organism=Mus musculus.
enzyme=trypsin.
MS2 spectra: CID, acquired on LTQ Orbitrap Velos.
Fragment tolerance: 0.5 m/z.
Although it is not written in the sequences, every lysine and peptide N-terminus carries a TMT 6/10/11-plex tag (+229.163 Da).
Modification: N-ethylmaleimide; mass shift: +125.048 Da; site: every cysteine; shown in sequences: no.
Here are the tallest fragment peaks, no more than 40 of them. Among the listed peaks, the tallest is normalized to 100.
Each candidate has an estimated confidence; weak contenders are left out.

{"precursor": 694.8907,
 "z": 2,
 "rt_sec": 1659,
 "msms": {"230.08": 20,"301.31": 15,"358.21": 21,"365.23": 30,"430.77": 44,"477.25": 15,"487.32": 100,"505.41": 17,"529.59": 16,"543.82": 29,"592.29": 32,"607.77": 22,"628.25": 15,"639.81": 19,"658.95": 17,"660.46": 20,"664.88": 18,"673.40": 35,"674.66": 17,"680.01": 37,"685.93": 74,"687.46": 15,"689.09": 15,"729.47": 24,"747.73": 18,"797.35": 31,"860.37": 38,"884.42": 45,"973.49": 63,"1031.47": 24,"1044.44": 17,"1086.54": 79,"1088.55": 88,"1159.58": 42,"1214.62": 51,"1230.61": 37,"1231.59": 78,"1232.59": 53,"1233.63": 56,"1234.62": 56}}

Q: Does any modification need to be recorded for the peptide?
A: No, none.

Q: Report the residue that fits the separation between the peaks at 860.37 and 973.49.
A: The separation is 113.12, consistent with leucine or isoleucine (L/I) at residue mass 113.08.

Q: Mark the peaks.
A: {"y5": 660.46, "y6": 797.35, "y7": 884.42, "y8": 1031.47, "y9": 1088.55, "b1": 301.31, "b2": 358.21, "b3": 505.41, "b4": 592.29, "b5": 729.47, "b5++": 365.23, "b6": 860.37, "b6++": 430.77, "b7": 973.49, "b8": 1086.54, "b8++": 543.82, "b9": 1214.62, "b9++": 607.77, "a3": 477.25, "b3-H2O or b7++": 487.32, "prec-H2O++": 685.93}

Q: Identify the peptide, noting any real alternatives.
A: AGFSHMLIQR
How sure: 0.99
Lower-ranked matches: -

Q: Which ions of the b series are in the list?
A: b1, b2, b3, b4, b5, b6, b7, b8 and b9.

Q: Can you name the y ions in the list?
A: y5, y6, y7, y8 and y9.

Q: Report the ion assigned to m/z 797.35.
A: The m/z 797.35 peak is y6, meaning the last 6 residues (HMLIQR), charge 1+.

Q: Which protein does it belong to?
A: Alpha-mannosidase 2 (Man2a1, P27046), residues 303 to 312.